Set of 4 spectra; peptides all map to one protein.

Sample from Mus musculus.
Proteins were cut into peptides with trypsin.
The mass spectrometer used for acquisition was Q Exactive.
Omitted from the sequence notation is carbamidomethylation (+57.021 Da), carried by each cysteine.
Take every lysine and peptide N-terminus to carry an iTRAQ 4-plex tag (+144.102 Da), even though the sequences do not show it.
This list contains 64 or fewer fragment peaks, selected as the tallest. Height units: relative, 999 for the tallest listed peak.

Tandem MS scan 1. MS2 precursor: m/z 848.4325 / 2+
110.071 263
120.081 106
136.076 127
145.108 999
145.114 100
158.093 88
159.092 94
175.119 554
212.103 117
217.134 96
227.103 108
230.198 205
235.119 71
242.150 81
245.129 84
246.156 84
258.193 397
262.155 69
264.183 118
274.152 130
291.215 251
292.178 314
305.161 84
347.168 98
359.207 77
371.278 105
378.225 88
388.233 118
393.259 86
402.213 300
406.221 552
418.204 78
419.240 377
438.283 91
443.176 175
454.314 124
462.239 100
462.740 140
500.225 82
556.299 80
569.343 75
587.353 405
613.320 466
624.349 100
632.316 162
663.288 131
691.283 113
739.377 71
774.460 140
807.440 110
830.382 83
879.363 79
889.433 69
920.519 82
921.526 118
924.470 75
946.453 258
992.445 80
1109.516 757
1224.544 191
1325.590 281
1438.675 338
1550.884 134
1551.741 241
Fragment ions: 110.071 immonium H | 120.081 immonium F | 136.076 immonium Y | 145.108 whole tag | 158.093 y1-NH3 | 175.119 y1 | 217.134 internal PF-CO | 230.198 a1 | 235.119 internal HP | 245.129 internal PF | 258.193 b1 | 305.161 y2-NH3 | 371.278 b2 | 402.213 y3-NH3 | 419.240 y3 | 454.314 b3-H2O | 556.299 y4 | 569.343 b4-H2O | 587.353 b4 | 613.320 y5 | 807.440 b6 | 889.433 y7 | 946.453 y8 | 1109.516 y9 | 1224.544 y10 | 1325.590 y11 | 1438.675 y12
Interpretation: ILTDYGFEGHPFR (prob. 99%)

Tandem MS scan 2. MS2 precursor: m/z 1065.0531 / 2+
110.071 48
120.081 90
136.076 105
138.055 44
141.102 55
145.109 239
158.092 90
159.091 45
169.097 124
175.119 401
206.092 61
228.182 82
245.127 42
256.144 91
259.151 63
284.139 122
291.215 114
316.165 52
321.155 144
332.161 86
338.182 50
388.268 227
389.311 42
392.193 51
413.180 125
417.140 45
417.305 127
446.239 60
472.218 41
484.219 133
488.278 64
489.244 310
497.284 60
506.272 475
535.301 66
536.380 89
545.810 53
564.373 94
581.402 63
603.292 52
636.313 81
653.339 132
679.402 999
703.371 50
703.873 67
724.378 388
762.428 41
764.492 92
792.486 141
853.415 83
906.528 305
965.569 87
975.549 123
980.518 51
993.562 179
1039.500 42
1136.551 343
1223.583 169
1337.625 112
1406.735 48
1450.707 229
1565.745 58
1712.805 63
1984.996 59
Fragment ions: 120.081 immonium F | 136.076 immonium Y | 141.102 internal PA-CO | 145.109 whole tag | 158.092 y1-NH3 | 159.091 immonium W | 169.097 internal PA | 175.119 y1 | 245.127 internal FP | 256.144 internal PW-CO | 284.139 internal PW | 316.165 internal AFP | 321.155 y2-NH3 | 332.161 internal PAY | 338.182 y2 | 389.311 a1 | 392.193 y3-NH3 | 413.180 internal PWE | 417.305 b1 | 484.219 internal PWEA | 489.244 y4-NH3 | 506.272 y4 | 536.380 a2 | 545.810 b7 2+ | 564.373 b2 | 603.292 y10-H2O 2+ | 636.313 y5-NH3 | 653.339 y5 | 679.402 b3 | 703.371 b9 2+ | 703.873 b9 2+ isotope | 724.378 y6 | 764.492 a4 | 792.486 b4 | 853.415 y7 | 906.528 b5 | 965.569 a6 | 975.549 b6-H2O | 993.562 b6 | 1039.500 y8 | 1136.551 y9 | 1223.583 y10 | 1337.625 y11 | 1450.707 y12 | 1565.745 y13 | 1712.805 y14
Interpretation: KFDLNSPWEAFPAYR (prob. 99%)

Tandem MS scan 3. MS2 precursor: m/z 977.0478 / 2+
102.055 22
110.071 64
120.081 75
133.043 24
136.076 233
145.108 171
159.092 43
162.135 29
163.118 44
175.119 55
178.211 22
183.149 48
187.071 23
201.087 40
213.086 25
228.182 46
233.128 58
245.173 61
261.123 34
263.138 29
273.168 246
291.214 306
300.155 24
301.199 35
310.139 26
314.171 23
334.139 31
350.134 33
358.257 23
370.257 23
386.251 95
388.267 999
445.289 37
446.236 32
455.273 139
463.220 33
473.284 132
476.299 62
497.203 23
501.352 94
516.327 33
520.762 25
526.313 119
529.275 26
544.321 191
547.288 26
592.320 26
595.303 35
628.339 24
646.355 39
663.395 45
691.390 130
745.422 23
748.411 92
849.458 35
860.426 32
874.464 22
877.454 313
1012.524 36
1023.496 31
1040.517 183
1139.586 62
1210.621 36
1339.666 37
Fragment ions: 102.055 immonium E | 120.081 immonium F | 136.076 immonium Y | 145.108 whole tag | 187.071 internal GE | 201.087 internal AE | 245.173 a1 | 263.138 internal YV | 273.168 b1 | 291.214 y1 | 300.155 internal VAE | 314.171 internal AEI | 334.139 internal FGE | 350.134 internal GEY | 358.257 a2 | 370.257 y2-H2O | 386.251 b2 | 388.267 y2 | 445.289 a3 | 455.273 b3-H2O | 463.220 internal EYVA | 473.284 b3 | 497.203 internal FGEY | 501.352 y3 | 516.327 a4 | 526.313 b4-H2O | 544.321 b4 | 663.395 a5 | 691.390 b5 | 748.411 b6 | 849.458 a7 | 860.426 b7-NH3 | 877.454 b7 | 1012.524 a8 | 1023.496 b8-NH3 | 1040.517 b8 | 1139.586 b9 | 1210.621 b10 | 1339.666 b11
Interpretation: QLSAFGEYVAEILPK (prob. 99%)

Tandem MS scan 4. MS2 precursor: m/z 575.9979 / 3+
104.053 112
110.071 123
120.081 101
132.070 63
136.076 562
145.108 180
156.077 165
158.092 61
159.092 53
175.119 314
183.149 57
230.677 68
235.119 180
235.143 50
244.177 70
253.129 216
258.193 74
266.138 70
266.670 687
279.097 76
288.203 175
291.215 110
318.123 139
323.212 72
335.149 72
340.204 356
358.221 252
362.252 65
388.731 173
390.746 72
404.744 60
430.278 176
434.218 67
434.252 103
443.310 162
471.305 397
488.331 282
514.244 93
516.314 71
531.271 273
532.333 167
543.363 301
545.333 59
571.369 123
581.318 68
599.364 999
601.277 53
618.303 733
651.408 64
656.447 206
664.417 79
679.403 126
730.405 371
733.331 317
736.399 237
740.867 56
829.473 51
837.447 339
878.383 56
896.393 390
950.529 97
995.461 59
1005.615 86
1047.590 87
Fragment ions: 120.081 immonium F | 136.076 immonium Y | 145.108 whole tag | 158.092 y1-NH3 | 175.119 y1 | 266.670 b2 2+ | 288.203 y2 | 340.204 b3 2+ | 388.731 b4 2+ | 516.314 y4 | 532.333 b2 | 651.408 a3 | 679.403 b3 | 736.399 y6 | 837.447 y7 | 950.529 y8
Interpretation: KDFPLTGYVELR (prob. 99%)

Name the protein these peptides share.
NADH dehydrogenase [ubiquinone] iron-sulfur protein 3, mitochondrial (Ndufs3, Q9DCT2).

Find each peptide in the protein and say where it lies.
QLSAFGEYVAEILPK (56-70), ILTDYGFEGHPFR (186-198), KDFPLTGYVELR (199-210), KFDLNSPWEAFPAYR (231-245).

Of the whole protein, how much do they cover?
The covered part amounts to 55 of 263 residues (21%).